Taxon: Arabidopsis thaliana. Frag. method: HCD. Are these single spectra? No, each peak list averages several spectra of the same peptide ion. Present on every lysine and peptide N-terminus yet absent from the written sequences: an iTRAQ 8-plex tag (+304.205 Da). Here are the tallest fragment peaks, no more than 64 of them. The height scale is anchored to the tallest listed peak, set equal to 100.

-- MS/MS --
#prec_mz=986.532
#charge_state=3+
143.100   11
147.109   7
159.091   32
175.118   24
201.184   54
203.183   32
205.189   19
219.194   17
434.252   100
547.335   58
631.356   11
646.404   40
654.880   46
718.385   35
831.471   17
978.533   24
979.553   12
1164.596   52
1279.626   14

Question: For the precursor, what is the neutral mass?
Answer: It is 2956.574 Da, since (m/z − 1.00728) × 3 gives that value.

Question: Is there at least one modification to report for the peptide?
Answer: No modification to report.

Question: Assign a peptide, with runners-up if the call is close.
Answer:
1) ELVKDDAWLDGEFISTVQQR	0.99

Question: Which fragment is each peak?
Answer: b1 = 434.252; b2 = 547.335; y10 = 1164.596; b6^2+ = 654.880; b3 = 646.404; y6 = 718.385; immonium W = 159.091; y8 = 978.533; y1 = 175.118; y7 = 831.471; y11 = 1279.626; y8 M+1 = 979.553; y5 = 631.356

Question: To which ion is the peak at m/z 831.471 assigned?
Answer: At m/z 831.471: y7, corresponding to the last 7 residues (ISTVQQR), charge 1+.

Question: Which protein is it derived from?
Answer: Malate dehydrogenase 1, cytoplasmic (MDH1, P93819), residues 212 to 231.

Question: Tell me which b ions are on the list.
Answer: b1, b2, b3 and b6.